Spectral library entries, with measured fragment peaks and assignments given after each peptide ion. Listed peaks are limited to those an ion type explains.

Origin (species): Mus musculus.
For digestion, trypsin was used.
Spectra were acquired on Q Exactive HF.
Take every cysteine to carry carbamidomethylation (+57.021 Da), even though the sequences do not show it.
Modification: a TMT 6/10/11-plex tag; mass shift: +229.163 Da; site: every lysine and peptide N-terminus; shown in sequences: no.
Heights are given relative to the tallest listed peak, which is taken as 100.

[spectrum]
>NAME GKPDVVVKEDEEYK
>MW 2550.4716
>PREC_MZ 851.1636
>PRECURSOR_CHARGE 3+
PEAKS
136.076(1) [imm Y]
213.087(1) [internal PD]
230.170(100) [tag ion]
287.191(7) [b(1)]
312.155(4) [internal PDV]
376.275(21) [y(1)]
428.768(19) [b(4)^2+]
478.303(4) [b(5)^2+]
527.836(3) [b(6)^2+]
539.339(14) [y(2)]
616.455(17) [a(2)]
644.450(20) [b(2)]
668.381(9) [y(3)]
699.876(1) [y(7)^2+]
701.405(3) [internal VKED]
749.413(1) [y(8)^2+]
756.001(3) [b(8)^2+]
756.501(3) [b(8)^2+ iso1]
779.414(4) [y(4)-H2O]
797.424(15) [y(4)]
798.949(1) [y(9)^2+]
848.481(6) [y(10)^2+]
856.529(26) [b(4)]
878.032(12) [b(10)^2+]
912.451(6) [y(5)]
942.555(2) [b(11)^2+]
954.522(4) [y(12)^2+]
955.598(6) [b(5)]
1026.668(1) [a(6)]
1041.494(5) [y(6)]
1054.666(8) [b(6)]
1153.732(6) [b(7)]
1398.752(1) [y(7)]
1908.036(1) [y(12)]
1909.037(2) [y(12) iso1]
How sure: 99%